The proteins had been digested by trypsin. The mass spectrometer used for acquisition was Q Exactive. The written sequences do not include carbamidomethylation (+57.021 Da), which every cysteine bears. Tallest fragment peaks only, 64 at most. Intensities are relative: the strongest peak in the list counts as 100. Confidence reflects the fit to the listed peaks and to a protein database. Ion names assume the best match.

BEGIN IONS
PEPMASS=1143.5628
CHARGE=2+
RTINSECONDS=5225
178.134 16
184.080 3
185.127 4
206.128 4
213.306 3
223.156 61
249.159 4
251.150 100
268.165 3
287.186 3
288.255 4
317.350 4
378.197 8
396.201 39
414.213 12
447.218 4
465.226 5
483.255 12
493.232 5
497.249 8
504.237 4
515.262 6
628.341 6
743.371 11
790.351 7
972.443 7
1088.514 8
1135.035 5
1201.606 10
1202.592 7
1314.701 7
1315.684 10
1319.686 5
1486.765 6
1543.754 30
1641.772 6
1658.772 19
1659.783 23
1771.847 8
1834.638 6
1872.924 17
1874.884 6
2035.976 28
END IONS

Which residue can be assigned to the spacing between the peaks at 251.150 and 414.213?
Gap of 163.063 observed, consistent with residue mass 163.063 for tyrosine (Y).

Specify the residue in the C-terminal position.
R = arginine.

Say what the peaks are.
185.127,y1 +R(+10.01)
483.255,y4 +SPN
790.351,y6 +CF
1088.514,y9 +NAL
1201.606,y10 +I
1314.701,y11 +I
1543.754,y14 +GGD
1658.772,y15 +D
1771.847,y16 +L
1872.924,y17 +T
2035.976,y18 +Y
251.150,b2 +HL
414.213,b3 +Y
515.262,b4 +T
628.341,b5 +L
743.371,b6 +D
972.443,b9 +GGD
1641.772,y15-NH3
396.201,b3-H2O
497.249,b4-H2O
223.156,a2
1135.035,p-NH3^2
493.232,internal-YTLD
1659.783,y15 iso1

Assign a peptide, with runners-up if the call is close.
HLYTLDGGDIINALCFSPNR(+10.01) (near certain, 99%)

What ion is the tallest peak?
Identity of m/z 251.150: b2 - the first 2 residues (HL), charge 1+.

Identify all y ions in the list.
y1, y4, y6, y9, y10, y11, y14, y15, y16, y17 and y18.